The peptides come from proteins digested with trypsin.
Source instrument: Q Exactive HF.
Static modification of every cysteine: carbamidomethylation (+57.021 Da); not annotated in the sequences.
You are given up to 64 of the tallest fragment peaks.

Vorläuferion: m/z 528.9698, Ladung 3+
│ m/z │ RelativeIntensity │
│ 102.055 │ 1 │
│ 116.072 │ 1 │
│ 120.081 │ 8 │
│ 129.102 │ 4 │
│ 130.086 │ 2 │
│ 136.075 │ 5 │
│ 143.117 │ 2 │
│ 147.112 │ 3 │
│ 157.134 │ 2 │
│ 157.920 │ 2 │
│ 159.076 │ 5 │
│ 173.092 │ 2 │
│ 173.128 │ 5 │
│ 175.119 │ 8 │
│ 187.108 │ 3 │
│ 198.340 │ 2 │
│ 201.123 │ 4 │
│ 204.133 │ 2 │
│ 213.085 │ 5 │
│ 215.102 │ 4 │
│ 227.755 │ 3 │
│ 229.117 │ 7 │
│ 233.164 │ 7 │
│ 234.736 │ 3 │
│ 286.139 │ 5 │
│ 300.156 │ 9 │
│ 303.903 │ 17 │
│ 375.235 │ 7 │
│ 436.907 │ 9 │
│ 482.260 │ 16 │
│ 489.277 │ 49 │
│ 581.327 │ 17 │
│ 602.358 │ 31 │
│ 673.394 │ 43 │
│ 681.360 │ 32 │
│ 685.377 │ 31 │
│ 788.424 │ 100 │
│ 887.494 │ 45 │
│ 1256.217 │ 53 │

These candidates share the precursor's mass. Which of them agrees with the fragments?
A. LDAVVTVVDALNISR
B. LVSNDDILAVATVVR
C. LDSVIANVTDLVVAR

A, namely LDAVVTVVDALNISR. How many b and y ions match? 9 for A, 1 for B and 2 for C.

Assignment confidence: 98%
Assigned peaks:
- y1, 175.119
- int VD-28, 187.108
- a2, 201.123
- int VD, 215.102
- b2, 229.117
- int DAV, 286.139
- b3, 300.156
- y3, 375.235
- y4, 489.277
- b6-18, 581.327
- y5, 602.358
- y6, 673.394
- y7, 788.424
- y8, 887.494